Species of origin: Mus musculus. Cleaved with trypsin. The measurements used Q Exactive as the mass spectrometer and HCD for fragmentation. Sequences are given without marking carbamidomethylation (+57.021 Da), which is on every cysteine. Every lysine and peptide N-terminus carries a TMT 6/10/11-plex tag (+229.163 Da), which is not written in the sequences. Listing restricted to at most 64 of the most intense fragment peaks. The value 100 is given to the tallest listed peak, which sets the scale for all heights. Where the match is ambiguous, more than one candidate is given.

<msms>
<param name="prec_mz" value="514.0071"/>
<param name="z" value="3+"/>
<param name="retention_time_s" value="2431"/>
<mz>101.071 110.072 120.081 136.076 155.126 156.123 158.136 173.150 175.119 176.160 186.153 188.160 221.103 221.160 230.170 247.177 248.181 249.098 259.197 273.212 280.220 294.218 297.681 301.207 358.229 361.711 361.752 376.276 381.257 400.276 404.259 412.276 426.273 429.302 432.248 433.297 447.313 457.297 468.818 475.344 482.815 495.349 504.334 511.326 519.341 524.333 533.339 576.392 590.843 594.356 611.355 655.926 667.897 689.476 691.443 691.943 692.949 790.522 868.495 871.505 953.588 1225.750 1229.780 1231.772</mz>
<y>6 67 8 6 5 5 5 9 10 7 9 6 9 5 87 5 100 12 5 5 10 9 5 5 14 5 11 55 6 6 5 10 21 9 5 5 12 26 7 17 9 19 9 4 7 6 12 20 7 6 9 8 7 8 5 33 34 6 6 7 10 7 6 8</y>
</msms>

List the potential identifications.
KYTLTVK
P(correct): 0.99

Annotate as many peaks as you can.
{"136.076": "imm Y", "230.170": "whole tag", "294.218": "b1++", "376.276": "y1", "426.273": "b3++", "475.344": "y2", "482.815": "b4++", "524.333": "b5-H2O++", "533.339": "b5++", "576.392": "y3", "689.476": "y4", "790.522": "y5", "953.588": "y6"}

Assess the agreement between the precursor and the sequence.
The calculated value is m/z 514.0074, and the resulting error is -0.6 ppm.

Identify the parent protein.
Titin (Ttn, A2ASS6), residues 30906 to 30912 (shared; other genes: 1).